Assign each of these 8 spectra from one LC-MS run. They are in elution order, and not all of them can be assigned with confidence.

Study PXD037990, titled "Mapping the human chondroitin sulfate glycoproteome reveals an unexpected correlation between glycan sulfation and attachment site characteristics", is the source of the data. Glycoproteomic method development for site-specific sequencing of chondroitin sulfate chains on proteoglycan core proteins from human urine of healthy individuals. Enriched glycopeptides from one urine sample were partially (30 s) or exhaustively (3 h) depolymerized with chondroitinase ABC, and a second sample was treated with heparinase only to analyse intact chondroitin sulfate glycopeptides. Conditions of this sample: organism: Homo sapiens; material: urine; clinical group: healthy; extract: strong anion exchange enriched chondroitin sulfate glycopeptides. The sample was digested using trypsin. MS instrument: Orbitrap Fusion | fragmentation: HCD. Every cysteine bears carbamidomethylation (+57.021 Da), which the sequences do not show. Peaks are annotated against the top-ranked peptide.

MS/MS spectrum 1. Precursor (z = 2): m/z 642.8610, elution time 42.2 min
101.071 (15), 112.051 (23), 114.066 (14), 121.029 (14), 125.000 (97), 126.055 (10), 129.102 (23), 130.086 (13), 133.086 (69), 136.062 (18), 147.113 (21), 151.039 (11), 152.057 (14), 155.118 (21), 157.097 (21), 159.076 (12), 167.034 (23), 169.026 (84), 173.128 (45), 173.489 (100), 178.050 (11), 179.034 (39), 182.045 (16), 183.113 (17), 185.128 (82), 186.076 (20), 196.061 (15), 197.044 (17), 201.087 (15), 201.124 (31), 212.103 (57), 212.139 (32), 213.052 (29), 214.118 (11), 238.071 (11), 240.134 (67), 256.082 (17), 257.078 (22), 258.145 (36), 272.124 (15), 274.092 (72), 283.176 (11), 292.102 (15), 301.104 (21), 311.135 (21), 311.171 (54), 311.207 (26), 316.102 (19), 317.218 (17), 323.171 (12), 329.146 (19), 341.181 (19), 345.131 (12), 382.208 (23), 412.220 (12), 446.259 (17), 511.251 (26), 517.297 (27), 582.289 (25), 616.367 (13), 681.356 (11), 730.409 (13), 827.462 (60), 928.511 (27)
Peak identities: 147.11 y1 +K | 317.22 y3 +AV | 446.26 y4 +E | 517.30 y5 +A | 616.37 y6 +V | 730.41 y7 +N | 827.46 y8 +P | 928.51 y9 +T | 157.10 b2 +VG | 258.15 b3 +T | 130.09 y1-NH3 | 240.13 b3-H2O | 129.10 a2
Best candidate: VGTVTPNVAEAVK, 0.99
Mods: none | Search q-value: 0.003

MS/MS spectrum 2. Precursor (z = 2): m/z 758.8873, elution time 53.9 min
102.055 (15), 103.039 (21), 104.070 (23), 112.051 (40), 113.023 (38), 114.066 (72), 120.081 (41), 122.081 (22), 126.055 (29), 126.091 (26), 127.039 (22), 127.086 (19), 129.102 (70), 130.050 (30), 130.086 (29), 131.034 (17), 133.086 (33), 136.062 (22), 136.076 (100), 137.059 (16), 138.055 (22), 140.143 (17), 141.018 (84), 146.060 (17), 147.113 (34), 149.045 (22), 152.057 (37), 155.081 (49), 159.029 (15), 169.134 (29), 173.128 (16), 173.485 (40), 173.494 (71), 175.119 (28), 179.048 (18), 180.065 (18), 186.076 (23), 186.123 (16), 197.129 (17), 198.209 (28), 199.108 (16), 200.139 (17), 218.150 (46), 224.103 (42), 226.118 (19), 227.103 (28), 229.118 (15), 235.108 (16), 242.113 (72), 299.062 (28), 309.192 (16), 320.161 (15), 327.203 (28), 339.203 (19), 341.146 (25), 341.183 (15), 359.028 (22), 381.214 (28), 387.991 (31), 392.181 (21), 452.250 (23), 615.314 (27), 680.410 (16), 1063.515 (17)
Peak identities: 147.11 y1 +K | 218.15 y2 +A | 381.21 y3 +Y | 452.25 y4 +A | 615.31 y5 +Y | 1063.52 y9 | 197.13 b2 +VP | 341.18 b4 +GS | 129.10 y1-H2O | 130.09 y1-NH3 | 200.14 y2-H2O | 169.13 a2 | 102.06 E immonium | 136.08 Y immonium
Best candidate: VPGSIGYVEYAYAK, 0.95
Mods: none | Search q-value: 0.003

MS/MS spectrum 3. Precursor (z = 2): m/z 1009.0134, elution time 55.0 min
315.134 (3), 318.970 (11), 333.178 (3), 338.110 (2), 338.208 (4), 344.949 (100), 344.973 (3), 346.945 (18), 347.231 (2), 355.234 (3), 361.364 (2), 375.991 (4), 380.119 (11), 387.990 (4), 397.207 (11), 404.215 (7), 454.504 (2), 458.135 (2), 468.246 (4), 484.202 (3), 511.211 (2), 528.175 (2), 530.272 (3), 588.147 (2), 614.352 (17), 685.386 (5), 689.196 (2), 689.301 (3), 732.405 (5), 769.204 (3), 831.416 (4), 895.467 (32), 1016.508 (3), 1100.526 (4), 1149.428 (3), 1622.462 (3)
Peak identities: 333.18 y3 +DAK | 404.22 y4 +A | 614.35 y6 +PL | 685.39 y7 +A | 355.23 b3 +QII | 338.21 b3-NH3
Best candidate: QIIANTVDFGASDAPLADAK, 0.85
Mods: none | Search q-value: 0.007

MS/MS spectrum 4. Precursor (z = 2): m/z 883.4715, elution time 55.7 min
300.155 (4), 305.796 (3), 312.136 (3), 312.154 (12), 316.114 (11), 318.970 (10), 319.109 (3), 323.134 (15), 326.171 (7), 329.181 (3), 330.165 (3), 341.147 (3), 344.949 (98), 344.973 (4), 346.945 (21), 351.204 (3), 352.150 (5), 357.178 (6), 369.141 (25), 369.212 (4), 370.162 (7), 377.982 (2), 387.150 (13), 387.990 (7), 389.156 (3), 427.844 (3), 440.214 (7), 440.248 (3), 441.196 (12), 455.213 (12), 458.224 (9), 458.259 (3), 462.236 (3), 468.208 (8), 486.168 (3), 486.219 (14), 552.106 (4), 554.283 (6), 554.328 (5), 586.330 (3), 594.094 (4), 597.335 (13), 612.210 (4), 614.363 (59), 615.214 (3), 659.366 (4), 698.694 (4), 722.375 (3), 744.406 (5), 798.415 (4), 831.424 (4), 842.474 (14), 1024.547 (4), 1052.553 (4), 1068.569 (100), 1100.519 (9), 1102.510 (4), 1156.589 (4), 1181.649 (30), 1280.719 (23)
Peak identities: 614.36 y6 | 842.47 y8 +VE | 1068.57 y10 +PE | 1181.65 y11 +L | 1280.72 y12 +V | 316.11 b3 +EGE | 387.15 b4 +A | 486.22 b5 +V | 597.34 y6-NH3 | 369.14 b4-H2O | 468.21 b5-H2O | 458.22 a5 | 300.16 int. EAV | 326.17 int. PEV | 357.18 int. GEAV | 369.21 int. PGLT | 440.25 int. PGLTA | 455.21 int. PEVE
Best candidate: EGEAVVLPEVEPGLTAR, 0.90
Mods: none | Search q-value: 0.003

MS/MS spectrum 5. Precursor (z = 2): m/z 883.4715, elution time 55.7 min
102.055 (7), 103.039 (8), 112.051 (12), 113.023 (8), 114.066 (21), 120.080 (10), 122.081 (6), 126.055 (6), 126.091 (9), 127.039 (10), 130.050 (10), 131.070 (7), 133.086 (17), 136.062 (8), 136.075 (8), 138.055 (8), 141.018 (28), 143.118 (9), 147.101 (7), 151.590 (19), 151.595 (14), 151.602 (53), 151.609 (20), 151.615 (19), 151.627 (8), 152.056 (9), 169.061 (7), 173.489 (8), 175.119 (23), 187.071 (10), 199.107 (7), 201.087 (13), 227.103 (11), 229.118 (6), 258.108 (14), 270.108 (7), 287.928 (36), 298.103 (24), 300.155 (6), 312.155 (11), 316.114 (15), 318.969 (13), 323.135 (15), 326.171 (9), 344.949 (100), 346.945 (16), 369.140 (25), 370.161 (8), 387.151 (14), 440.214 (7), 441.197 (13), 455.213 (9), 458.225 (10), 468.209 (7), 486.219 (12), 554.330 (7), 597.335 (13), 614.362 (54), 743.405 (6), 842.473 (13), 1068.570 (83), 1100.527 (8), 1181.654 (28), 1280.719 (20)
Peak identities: 175.12 y1 +R | 614.36 y6 | 743.41 y7 +E | 842.47 y8 +V | 1068.57 y10 +PE | 1181.65 y11 +L | 1280.72 y12 +V | 187.07 b2 +EG | 316.11 b3 +E | 387.15 b4 +A | 486.22 b5 +V | 597.34 y6-NH3 | 169.06 b2-H2O | 298.10 b3-H2O | 369.14 b4-H2O | 468.21 b5-H2O | 102.06 a1 | 458.23 a5 | 258.11 int. GEA | 300.16 int. EAV | 326.17 int. PEV | 455.21 int. PEVE
Best candidate: EGEAVVLPEVEPGLTAR, 0.99
Mods: none | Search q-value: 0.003

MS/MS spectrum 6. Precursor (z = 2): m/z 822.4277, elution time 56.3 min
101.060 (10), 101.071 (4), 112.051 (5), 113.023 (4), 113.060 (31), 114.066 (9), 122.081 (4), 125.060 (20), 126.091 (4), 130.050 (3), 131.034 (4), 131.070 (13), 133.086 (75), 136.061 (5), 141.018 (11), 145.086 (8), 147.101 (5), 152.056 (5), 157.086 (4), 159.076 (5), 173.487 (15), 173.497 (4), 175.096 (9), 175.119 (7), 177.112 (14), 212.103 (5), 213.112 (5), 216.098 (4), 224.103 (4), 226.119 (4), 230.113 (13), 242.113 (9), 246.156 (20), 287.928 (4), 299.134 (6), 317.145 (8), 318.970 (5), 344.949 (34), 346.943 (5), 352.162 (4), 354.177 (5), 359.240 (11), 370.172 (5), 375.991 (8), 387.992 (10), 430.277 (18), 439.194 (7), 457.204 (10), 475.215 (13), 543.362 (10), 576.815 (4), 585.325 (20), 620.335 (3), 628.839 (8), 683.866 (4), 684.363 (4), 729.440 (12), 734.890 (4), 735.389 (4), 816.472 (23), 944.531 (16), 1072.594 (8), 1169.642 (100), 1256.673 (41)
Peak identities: 175.12 y1 +R | 246.16 y2 +A | 359.24 y3 +I | 430.28 y4 +A | 543.36 y5 +L | 729.44 y6 +W | 816.47 y7 +S | 944.53 y8 +Q | 1072.59 y9 +Q | 1169.64 y10 +P | 585.33 y10²⁺ | 1256.67 y11 +S | 628.84 y11²⁺ | 159.08 b2 +AS | 475.22 b5 +TQS | 576.82 y10-NH3²⁺ | 683.87 y12-H2O²⁺ | 684.36 y12-NH3²⁺ | 242.11 b3-H2O | 370.17 b4-H2O | 457.20 b5-H2O | 212.10 int. TQ-H2O | 216.10 int. QS | 226.12 int. PQ | 230.11 int. TQ | 299.13 int. STQ-H2O | 317.15 int. STQ | 354.18 int. PQQ | 101.07 Q immonium
Best candidate: ASTQSPQQSWLAIAR, 0.99
Mods: none | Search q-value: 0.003

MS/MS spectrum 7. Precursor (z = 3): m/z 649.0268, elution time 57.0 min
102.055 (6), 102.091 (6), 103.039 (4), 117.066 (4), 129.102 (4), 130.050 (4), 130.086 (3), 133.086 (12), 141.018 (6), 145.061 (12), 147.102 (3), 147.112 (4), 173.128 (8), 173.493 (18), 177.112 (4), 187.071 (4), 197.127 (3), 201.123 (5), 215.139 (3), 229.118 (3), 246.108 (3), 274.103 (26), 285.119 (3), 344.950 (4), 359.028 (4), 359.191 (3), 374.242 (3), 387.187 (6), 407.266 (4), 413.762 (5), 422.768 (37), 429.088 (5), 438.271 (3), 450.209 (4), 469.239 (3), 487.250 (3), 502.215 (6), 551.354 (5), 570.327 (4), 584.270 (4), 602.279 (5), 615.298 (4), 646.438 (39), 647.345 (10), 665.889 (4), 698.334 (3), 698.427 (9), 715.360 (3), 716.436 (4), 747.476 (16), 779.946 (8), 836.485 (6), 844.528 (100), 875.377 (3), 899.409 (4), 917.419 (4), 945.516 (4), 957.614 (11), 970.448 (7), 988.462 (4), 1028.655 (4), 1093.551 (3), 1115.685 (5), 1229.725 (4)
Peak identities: 147.11 y1 +K | 438.27 y3 +YK | 551.35 y4 +L | 747.48 y6 +PV | 374.24 y6²⁺ | 844.53 y7 +P | 422.77 y7²⁺ | 957.61 y8 +I | 1028.66 y9 +A | 1115.69 y10 +S | 1229.73 y11 +N | 665.89 y12²⁺ +T | 779.95 y14²⁺ +DI | 836.49 y15²⁺ +I | 145.06 b2 +SG | 274.10 b3 +E | 387.19 b4 +I | 502.22 b5 +D | 615.30 b6 +I | 917.42 b9 +TNS | 988.46 b10 +A | 129.10 y1-H2O | 130.09 y1-NH3 | 698.33 b7-H2O | 899.41 b9-H2O | 970.45 b10-H2O | 117.07 a2 | 246.11 a3 | 359.19 a4 | 187.07 int. GE | 197.13 int. PV | 201.12 int. ID-CO | 215.14 int. IT | 229.12 int. ID | 407.27 int. IPPV | 570.33 int. PPVLY | 698.43 int. PPVLYK | 102.06 E immonium
Best candidate: SGEIDITNSAIPPVLYKK, 0.99
Mods: none | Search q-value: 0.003

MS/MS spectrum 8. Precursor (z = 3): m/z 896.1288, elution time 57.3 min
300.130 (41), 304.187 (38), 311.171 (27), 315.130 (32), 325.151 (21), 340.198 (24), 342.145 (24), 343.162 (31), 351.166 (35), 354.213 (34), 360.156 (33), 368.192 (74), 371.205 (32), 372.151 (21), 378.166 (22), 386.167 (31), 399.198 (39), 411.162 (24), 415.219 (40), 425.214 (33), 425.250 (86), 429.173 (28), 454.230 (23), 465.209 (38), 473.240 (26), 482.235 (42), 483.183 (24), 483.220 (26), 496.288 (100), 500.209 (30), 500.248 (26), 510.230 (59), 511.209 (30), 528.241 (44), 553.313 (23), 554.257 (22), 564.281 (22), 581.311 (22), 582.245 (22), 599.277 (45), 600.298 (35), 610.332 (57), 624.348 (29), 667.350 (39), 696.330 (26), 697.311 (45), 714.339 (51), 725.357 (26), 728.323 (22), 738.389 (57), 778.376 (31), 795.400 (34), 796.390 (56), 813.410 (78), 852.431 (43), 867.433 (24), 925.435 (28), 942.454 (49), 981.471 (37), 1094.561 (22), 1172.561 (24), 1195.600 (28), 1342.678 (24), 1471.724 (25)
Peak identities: 304.19 y3 +TAL | 415.22 b4 | 600.30 b6 +GQ | 714.34 b7 +N | 813.41 b8 +V | 942.45 b9 +E | 454.23 b5-H2O | 696.33 b7-H2O | 697.31 b7-NH3 | 795.40 b8-H2O | 796.39 b8-NH3 | 1172.56 b11-H2O | 300.13 int. GQN | 311.17 int. PAAA | 315.13 int. EGQ | 325.15 int. NVE-H2O | 343.16 int. NVE | 354.21 int. AKGP | 360.16 int. EFT-H2O | 371.21 int. NGAK | 372.15 int. ENGA | 378.17 int. EFT | 386.17 int. AEGQ | 399.20 int. GQNV | 425.21 int. PAAAN | 429.17 int. EGQN
Best candidate: TLAEGQNVEFTIENGAKGPAAANVTAL, 0.60